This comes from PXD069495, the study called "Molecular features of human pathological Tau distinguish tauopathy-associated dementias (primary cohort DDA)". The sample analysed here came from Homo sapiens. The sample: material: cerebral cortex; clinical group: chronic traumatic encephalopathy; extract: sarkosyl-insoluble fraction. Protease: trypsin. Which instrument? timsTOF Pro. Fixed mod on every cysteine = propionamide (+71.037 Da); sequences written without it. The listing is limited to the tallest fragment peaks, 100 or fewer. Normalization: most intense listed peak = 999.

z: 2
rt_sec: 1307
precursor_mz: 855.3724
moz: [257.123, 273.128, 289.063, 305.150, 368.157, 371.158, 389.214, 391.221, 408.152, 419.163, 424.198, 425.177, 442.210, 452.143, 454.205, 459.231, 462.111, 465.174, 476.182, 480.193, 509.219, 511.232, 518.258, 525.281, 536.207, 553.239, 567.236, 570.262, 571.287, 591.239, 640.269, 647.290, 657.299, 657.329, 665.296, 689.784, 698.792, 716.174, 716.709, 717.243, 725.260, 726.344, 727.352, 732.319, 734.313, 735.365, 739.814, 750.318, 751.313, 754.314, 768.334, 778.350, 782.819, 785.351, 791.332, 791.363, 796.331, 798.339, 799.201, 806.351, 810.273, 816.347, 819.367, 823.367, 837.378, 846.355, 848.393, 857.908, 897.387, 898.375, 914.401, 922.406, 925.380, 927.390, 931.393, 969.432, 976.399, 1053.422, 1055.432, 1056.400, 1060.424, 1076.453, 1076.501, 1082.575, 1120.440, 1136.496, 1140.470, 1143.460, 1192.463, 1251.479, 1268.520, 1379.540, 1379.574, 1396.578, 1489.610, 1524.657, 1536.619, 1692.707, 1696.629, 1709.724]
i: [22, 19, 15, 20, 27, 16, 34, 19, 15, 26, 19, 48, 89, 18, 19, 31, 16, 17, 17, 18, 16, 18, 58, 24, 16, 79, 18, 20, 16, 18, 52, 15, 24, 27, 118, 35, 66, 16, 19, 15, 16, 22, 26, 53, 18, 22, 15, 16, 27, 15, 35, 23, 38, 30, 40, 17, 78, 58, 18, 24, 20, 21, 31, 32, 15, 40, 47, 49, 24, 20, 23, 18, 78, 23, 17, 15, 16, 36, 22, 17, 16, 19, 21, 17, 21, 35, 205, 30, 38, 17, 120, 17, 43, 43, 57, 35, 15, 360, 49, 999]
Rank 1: GAGQQQSQEMM(ox)EVDR (0.95)
Theoretical neutral mass: 1708.7145 Da; Backbone bonds with an ion: 11 of 14; Source protein: Protein phosphatase 1 regulatory subunit 7 (PPP1R7, Q15435); Residues: 6-20; Measured neutral mass: 1708.730 Da
Peak labels: 257.123 internal AGQ | 389.214 y3 | 424.198 b5-H2O | 425.177 b5-NH3 | 442.210 b5 | 476.182 internal SQEM | 518.258 y4 | 553.239 b6-NH3 | 570.262 b6 | 640.269 b7-NH3 | 647.290 y5-H2O | 657.299 b7 | 665.296 y5 | 689.784 y11-H2O²⁺ | 698.792 y11²⁺ | 754.314 y12-NH3²⁺ | 768.334 b8-NH3 | 782.819 y13-NH3²⁺ | 785.351 b8 | 791.332 y13²⁺ | 796.331 y6 | 823.367 prec-CH4SO²⁺ | 846.355 prec-H2O²⁺ | 897.387 b9-NH3 | 914.401 b9 | 925.380 y7 | 1053.422 y8 | 1140.470 y9 | 1192.463 b11 | 1251.479 y10-NH3 | 1268.520 y10 | 1379.540 y11-NH3 | 1396.578 y11 | 1524.657 y12 | 1709.724 prec